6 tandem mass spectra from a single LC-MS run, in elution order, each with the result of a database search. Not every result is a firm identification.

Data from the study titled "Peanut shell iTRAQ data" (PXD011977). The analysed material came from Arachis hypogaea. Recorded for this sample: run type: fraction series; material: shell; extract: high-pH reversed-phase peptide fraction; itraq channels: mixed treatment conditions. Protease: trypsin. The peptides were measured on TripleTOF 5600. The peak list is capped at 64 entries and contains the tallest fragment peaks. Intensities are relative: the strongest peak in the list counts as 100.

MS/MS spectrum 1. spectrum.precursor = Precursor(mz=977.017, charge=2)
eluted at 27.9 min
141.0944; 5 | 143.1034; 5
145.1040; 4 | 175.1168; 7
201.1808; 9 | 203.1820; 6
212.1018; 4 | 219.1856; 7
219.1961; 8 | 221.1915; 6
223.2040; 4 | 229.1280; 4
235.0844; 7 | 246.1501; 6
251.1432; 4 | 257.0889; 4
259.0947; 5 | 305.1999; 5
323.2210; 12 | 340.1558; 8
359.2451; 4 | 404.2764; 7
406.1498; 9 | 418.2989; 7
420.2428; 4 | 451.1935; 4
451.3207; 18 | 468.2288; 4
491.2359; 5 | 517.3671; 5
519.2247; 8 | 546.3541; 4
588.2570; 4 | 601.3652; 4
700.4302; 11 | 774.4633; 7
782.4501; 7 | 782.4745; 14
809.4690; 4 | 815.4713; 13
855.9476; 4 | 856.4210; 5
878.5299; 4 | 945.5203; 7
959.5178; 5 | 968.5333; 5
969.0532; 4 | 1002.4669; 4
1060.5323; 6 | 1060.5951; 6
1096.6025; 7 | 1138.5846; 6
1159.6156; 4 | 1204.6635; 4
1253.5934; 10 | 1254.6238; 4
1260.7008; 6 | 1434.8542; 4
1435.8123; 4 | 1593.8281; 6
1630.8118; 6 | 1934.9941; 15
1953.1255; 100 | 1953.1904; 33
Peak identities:
175.1168	y1+
229.1280	y2-NH3+
359.2451	y3+
601.3652	y5+
700.4302	y6+
815.4713	y7+
1138.5846	b8+
1253.5934	b9+
What it could be:
* [iTRAQ8plex]-HNGN[Ammonia-loss]ISLDDVIEIAR, very low, 20%
* [iTRAQ8plex]-HN[Ammonia-loss]GNISLDDVIEIAR, very low, 20%
Localization is not certain.

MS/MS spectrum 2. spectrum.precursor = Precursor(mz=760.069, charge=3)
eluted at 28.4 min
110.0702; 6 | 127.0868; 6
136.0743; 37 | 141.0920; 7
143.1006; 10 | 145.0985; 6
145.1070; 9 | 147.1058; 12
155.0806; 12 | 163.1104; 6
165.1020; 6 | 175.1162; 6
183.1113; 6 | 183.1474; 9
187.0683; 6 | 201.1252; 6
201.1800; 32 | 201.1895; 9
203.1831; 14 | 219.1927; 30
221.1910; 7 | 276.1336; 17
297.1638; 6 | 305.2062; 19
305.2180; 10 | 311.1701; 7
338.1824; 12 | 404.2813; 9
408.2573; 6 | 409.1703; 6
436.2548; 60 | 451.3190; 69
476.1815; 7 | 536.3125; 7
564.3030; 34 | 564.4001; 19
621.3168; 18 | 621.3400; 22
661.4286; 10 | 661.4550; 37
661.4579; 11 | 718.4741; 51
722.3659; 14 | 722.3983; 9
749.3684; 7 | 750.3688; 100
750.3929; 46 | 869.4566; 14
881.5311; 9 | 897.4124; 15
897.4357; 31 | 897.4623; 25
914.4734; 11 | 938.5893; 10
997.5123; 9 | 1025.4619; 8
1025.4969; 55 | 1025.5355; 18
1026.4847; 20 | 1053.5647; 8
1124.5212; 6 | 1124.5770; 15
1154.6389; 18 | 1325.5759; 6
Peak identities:
127.0868	int GP-CO
136.0743	imm(Y)
155.0806	int GP
276.1336	int FQ
408.2573	a1+
436.2548	b1+
451.3190	y1+
536.3125	a2+
564.3030	b2+
564.4001	y2+
621.3400	b3+
661.4550	y3+
718.4741	y4+
750.3688	b4+
881.5311	y5+
897.4357	b5+
1025.4969	b6+
1124.5770	b7+
1154.6389	y8+
What it could be:
* [iTRAQ8plex]-MQGEFQVTN[Deamidated]GYGPLK[iTRAQ8plex], fairly high, 95%
Modifications: an iTRAQ 8-plex tag on the N-terminus, deamidation on N9 and an iTRAQ 8-plex tag on K15

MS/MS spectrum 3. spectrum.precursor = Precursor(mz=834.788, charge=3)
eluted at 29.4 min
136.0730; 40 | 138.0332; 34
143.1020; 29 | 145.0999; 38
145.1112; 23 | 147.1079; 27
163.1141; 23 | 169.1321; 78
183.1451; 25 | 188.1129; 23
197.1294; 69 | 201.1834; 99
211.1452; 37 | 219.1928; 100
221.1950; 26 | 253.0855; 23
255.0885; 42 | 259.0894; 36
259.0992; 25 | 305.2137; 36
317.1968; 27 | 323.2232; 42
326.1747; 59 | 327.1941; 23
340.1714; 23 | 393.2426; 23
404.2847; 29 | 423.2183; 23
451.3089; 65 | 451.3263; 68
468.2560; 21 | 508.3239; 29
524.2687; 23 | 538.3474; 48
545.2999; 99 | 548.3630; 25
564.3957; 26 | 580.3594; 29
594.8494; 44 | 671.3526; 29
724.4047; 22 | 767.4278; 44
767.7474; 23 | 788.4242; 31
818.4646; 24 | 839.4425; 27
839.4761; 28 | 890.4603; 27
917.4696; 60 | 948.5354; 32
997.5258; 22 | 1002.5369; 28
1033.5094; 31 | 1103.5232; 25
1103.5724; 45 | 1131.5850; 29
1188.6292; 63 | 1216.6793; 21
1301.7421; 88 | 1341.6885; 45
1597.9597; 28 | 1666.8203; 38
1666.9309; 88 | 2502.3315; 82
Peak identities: no ion series assigned
What it could be: not identified

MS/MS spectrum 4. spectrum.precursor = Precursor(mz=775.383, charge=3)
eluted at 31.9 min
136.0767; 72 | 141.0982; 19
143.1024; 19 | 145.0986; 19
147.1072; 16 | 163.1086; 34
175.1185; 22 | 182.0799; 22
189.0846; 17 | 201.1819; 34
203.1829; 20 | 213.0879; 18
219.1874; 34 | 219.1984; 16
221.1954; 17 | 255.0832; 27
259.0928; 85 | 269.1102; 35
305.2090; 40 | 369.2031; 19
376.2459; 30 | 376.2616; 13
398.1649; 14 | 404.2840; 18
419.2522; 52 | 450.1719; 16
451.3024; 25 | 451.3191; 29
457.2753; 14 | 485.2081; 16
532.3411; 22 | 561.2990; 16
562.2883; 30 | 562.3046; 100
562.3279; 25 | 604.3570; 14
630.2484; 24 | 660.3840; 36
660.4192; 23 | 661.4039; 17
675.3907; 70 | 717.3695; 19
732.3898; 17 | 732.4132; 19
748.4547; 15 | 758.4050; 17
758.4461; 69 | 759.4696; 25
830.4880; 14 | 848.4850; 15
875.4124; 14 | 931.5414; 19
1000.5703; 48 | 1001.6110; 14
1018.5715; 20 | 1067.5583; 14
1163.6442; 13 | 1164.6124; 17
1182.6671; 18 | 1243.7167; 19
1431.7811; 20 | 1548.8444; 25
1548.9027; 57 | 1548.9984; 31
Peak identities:
136.0767	imm(Y)
182.0799	y1+
269.1102	y2+
305.2090	whole tag
419.2522	b1+
532.3411	b2+
660.3840	b3+
759.4696	b4+
931.5414	b6+
1000.5703	b7-H2O+
1018.5715	b7+
1163.6442	b8-H2O+
1164.6124	b8-NH3+
What it could be:
* [iTRAQ8plex]-NLQVTASYPDGQSYQVSY, fairly high, 90%
Modifications: an iTRAQ 8-plex tag on the N-terminus

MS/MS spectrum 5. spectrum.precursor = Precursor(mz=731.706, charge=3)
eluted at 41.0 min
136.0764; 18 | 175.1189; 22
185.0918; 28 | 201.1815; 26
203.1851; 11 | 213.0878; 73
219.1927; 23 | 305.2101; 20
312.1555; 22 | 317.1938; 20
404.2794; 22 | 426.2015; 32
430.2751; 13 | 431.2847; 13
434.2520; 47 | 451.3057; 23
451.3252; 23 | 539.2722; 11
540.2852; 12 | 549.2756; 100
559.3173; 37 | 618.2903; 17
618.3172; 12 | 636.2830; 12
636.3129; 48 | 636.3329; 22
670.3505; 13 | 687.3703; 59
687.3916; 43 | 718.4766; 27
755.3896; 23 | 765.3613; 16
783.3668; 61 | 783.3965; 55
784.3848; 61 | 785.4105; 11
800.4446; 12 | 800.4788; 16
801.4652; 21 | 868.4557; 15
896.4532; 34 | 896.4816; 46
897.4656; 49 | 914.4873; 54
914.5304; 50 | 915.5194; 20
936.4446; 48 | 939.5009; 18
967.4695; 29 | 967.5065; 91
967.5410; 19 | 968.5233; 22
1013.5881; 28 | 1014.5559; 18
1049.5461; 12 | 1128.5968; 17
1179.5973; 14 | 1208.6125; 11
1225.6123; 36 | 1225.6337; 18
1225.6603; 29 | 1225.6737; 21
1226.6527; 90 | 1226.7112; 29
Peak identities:
175.1189	y1+
185.0918	int PD-CO
213.0878	int PD
305.2101	whole tag
312.1555	int PDV
317.1938	y3+
430.2751	y4+
434.2520	b1+
549.2756	b2+
559.3173	y5+
636.3129	b3+
670.3505	y6-NH3+
687.3703	y6+
755.3896	a4+
765.3613	b4-H2O+
783.3965	b4+
896.4532	b5+
896.4816	y8-H2O+
897.4656	y8-NH3+
914.4873	y8+
939.5009	a6+
967.5065	b6+
1013.5881	y9+
1128.5968	y10+
1179.5973	b8+
1208.6125	y11-NH3+
1225.6603	y11+
What it could be:
* [iTRAQ8plex]-EN[Deamidated]SFLAPDVNLQELAAR as its M+1 isotope, medium, 65%
* [iTRAQ8plex]-EN[Deamidated]SFLAPDVN[Deamidated]LQELAAR, very low, 20%
Either deamidation, or the instrument picked a heavier isotope.

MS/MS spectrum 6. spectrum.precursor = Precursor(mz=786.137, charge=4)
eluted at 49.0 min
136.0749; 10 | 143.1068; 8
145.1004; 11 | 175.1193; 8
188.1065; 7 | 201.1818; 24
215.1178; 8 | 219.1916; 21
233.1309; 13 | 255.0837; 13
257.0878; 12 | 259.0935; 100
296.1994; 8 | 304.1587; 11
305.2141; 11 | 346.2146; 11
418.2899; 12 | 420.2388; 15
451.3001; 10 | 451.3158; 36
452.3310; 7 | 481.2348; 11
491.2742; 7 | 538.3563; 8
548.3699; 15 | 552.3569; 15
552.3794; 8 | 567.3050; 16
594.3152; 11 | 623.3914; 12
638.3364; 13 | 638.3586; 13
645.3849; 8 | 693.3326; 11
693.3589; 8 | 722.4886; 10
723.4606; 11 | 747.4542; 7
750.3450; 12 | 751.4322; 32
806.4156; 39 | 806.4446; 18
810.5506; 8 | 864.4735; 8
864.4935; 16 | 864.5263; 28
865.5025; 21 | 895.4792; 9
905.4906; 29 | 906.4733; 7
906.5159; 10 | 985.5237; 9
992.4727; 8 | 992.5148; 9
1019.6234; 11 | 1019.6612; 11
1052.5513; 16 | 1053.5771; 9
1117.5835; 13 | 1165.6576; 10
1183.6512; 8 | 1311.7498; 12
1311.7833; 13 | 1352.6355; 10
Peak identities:
175.1193	y1+
304.1587	y2+
420.2388	b1+
491.2742	b2+
750.3450	y6+
806.4156	b5+
992.4727	b7+
1352.6355	y24-H2O++
What it could be:
* [iTRAQ8plex]-DALSN[Deamidated]GEMVNINLDWTEALPHPDER, very low, 30%
* [iTRAQ8plex]-IRNEMDAIEC[Carbamidomethyl]AENRC[Carbamidomethyl]GLC[Carbamidomethyl]HGK[iTRAQ8plex], very low, 5%
Different peptides fit this precursor.